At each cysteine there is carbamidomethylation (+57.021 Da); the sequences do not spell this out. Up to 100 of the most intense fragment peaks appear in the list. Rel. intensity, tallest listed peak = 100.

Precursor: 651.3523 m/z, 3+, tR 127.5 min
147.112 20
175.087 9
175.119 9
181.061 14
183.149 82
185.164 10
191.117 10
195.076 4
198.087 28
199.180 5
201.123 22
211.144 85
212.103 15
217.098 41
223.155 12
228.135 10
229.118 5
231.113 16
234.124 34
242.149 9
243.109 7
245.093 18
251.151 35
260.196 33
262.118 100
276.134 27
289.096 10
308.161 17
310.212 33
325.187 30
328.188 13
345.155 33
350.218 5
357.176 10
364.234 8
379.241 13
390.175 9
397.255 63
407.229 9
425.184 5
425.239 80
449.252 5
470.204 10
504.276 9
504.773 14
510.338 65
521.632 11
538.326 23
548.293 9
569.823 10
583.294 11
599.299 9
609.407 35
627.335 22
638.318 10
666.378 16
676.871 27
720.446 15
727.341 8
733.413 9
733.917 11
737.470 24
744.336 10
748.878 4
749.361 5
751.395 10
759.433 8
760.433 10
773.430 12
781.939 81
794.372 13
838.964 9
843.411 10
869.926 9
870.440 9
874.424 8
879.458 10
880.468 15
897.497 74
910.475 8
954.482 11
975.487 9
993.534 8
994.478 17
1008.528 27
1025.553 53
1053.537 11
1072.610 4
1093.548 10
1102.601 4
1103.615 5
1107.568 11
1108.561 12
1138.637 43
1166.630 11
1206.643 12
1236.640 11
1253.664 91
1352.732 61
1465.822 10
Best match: GAFNPLVDIQCQVLHLK
Confidence: high
Mods: only the fixed ones | Chemical formula: C88H142N24O24S | Monoisotopic mass: 1951.0350 Da | Error: +0.1 ppm | Cleavages seen: 14 of 16 | From protein: Putative pirin-related protein (Bd0309, Q6MQZ2) | Species: Bdellovibrio bacteriovorus | Measured neutral mass: 1951.035 Da
Fragment assignments:
| m/z | ion |
|---|---|
| 147.112 | y1 |
| 183.149 | internal PL-28 |
| 201.123 | internal DI-28 |
| 211.144 | internal PL |
| 212.103 | internal NP |
| 223.155 | internal LH-28 |
| 228.135 | internal QV |
| 229.118 | internal DI |
| 234.124 | internal FN-28 |
| 242.149 | internal IQ |
| 251.151 | internal LH |
| 260.196 | y2 |
| 262.118 | internal FN |
| 276.134 | b3 |
| 289.096 | internal QC |
| 310.212 | internal PLV |
| 325.187 | internal NPL |
| 328.188 | internal LVD |
| 350.218 | internal VLH |
| 357.176 | internal DIQ |
| 364.234 | internal LHL |
| 390.175 | b4 |
| 397.255 | y3 |
| 425.239 | internal PLVD |
| 449.252 | y7^2 |
| 470.204 | b5-17 |
| 510.338 | y4 |
| 538.326 | internal PLVDI |
| 569.823 | y9^2 |
| 609.407 | y5 |
| 627.335 | y10^2 |
| 666.378 | internal PLVDIQ |
| 676.871 | y11^2 |
| 720.446 | y6-17 |
| 733.413 | y12^2 |
| 733.917 | y12^2 isotope |
| 737.470 | y6 |
| 773.430 | y13-17^2 |
| 781.939 | y13^2 |
| 838.964 | y14^2 |
| 880.468 | y7-17 |
| 897.497 | y7 |
| 1008.528 | y8-17 |
| 1025.553 | y8 |
| 1138.637 | y9 |
| 1236.640 | y10-17 |
| 1253.664 | y10 |
| 1352.732 | y11 |
| 1465.822 | y12 |

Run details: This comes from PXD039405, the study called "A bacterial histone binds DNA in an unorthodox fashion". Conditions of this sample: organism: Bdellovibrio bacteriovorus; material: cells; extract: whole cell extract; method: Q Exactive, HCD, 120 min gradient. The proteins were cleaved with trypsin. Fragmentation mode: HCD.